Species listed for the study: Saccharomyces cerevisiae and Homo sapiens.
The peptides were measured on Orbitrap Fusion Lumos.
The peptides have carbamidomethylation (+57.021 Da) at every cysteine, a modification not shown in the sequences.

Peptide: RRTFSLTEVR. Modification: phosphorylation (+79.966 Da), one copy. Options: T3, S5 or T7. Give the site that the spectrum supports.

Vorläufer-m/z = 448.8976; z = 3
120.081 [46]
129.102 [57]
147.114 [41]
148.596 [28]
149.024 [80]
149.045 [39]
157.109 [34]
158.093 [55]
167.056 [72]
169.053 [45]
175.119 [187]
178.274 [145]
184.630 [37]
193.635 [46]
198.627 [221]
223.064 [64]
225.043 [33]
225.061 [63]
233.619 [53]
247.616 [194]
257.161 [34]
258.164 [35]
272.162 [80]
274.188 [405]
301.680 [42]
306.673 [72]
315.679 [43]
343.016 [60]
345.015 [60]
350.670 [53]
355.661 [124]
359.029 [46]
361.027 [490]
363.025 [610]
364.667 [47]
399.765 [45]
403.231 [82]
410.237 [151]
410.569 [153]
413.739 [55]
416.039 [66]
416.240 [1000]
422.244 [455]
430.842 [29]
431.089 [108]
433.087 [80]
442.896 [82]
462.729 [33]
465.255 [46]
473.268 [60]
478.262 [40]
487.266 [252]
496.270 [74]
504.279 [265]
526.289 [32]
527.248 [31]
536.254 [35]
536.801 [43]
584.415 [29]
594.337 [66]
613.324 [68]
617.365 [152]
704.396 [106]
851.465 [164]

It sits on T3: RRT[Phospho]FSLTEVR. Compatible with b3^2+ at 247.616, y6 at 704.396 and y7 at 851.465: T3. Not compatible: S5. Localization to T3 is in line with b3^2+ at 247.616, y4 at 504.279 and y7 at 851.465; localization to T7 is not.

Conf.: confident
Peak labels:
ion	m/z
p-H3PO4^3+	416.24
y2	274.19
y4	504.28
b3-H3PO4^2+	198.63
b3^2+	247.62
y1	175.12
y7	851.47
y5	617.37
b5-H2O^2+	355.66
y6	704.40
p-H2O^3+	442.90
y3	403.23
b4-H3PO4^2+	272.16
y1-NH3	158.09
b5^2+	364.67
imm. F	120.08
b9-H3PO4^2+	536.80
b5-H3PO4^2+	315.68
b8^2+	536.25
b2^2+	157.11
y2-NH3	257.16
b7-H2O^2+	462.73
b8-H2O^2+	527.25
b2-NH3^2+	148.60